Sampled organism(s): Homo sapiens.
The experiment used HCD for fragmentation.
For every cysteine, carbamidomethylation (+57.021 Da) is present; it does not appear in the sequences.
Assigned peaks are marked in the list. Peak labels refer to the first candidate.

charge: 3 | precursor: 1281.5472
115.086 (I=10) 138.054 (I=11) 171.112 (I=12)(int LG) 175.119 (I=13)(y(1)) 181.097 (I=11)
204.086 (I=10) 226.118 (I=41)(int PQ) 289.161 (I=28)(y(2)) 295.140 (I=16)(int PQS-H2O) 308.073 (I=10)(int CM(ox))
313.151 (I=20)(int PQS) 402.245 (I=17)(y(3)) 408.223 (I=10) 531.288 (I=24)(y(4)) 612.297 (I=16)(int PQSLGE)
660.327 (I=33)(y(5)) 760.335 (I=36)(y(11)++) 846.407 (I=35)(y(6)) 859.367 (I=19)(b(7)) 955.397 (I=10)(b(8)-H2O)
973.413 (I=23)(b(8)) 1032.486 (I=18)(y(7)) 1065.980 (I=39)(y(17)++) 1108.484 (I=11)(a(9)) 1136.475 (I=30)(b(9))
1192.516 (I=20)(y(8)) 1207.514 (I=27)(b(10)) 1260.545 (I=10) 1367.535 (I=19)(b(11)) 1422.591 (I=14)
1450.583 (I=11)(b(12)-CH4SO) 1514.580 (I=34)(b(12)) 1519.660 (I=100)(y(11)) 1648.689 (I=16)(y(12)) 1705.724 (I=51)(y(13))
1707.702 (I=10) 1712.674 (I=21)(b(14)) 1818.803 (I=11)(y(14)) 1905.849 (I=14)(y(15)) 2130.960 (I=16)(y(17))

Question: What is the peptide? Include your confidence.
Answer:
#1 EGSDRQWNYACM(ox)PTPQSLGEPTECWWEEINR (99%)

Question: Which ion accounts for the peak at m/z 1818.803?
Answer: That's y(14) at m/z 1818.803, in other words the last 14 residues (LGEPTECWWEEINR), charge 1+.